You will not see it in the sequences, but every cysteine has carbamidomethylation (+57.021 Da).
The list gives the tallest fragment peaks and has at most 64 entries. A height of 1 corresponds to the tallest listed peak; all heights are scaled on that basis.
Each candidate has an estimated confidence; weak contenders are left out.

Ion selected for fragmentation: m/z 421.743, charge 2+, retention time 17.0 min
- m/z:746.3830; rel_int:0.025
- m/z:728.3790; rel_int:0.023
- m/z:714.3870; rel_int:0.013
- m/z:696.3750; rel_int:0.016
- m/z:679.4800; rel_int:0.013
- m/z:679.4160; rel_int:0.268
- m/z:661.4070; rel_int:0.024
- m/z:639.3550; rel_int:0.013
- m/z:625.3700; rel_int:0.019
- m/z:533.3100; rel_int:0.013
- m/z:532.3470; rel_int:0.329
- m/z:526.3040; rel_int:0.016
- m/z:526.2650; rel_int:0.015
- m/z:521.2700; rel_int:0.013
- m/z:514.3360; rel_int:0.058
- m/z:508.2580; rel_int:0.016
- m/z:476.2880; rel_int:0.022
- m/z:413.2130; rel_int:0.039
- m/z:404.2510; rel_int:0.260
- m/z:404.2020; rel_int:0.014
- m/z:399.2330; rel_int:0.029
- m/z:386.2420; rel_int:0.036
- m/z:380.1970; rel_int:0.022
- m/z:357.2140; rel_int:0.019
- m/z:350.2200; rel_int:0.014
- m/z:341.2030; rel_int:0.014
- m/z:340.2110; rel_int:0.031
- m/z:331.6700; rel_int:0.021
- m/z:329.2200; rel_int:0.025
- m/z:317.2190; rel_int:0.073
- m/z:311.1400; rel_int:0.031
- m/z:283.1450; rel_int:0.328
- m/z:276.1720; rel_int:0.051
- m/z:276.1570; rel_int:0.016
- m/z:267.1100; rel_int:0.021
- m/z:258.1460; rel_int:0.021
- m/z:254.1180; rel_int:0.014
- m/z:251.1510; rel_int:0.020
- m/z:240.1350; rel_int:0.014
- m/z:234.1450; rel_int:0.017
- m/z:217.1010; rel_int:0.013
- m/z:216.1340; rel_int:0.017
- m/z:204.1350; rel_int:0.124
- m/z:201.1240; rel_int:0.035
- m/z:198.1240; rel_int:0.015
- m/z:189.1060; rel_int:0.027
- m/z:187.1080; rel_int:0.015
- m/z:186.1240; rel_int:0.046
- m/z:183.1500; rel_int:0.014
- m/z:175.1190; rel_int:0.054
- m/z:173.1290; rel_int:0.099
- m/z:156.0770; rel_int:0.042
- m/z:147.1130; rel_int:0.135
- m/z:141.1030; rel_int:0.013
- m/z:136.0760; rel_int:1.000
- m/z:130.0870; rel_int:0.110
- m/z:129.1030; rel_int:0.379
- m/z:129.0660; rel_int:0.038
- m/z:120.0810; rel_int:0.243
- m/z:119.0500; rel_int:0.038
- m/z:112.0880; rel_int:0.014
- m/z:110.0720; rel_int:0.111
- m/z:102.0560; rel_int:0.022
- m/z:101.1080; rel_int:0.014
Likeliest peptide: YFKSGLK
Posterior probability: 50%
Close rivals: YFKSLGK, 50%
The peaks leave doubt about the order of one residue pair.
Measured neutral mass: 841.471 Da
Ions assigned, assuming the first:
- Imm-K, 101.1080
- Imm-F, 120.0810
- y1-H2O, 129.1030
- y1-NH3, 130.0870
- Imm-Y, 136.0760
- y1, 147.1130
- int(KS-H2O), 198.1240
- int(KS), 216.1340
- int(SGL-H2O), 240.1350
- int(SGL), 258.1460
- int(FK), 276.1720
- a2, 283.1450
- b2, 311.1400
- y3, 317.2190
- y6 2+, 340.2110
- y4-H2O, 386.2420
- y4, 404.2510
- b4-H2O, 508.2580
- y5-H2O, 514.3360
- b4, 526.2650
- y5, 532.3470
- y6-H2O, 661.4070
- y6, 679.4160
- b6, 696.3750

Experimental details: The study's record names Homo sapiens and Mycobacterium tuberculosis H37Rv. Proof-of-concept study testing whether pulmonary tuberculosis can be diagnosed from exhaled breath condensate (EBC) by detecting Mycobacterium tuberculosis lipids, lipoarabinomannan and proteins. Label-free proteomics compared individual EBCs from smear-positive adult TB patients and culture- or smear-positive children with healthy adults, healthy children and adults with bacterial pneumonia, and followed some children during anti-TB treatment. Peptides were produced with trypsin as the protease. Spectrometer: Q Exactive HF-X.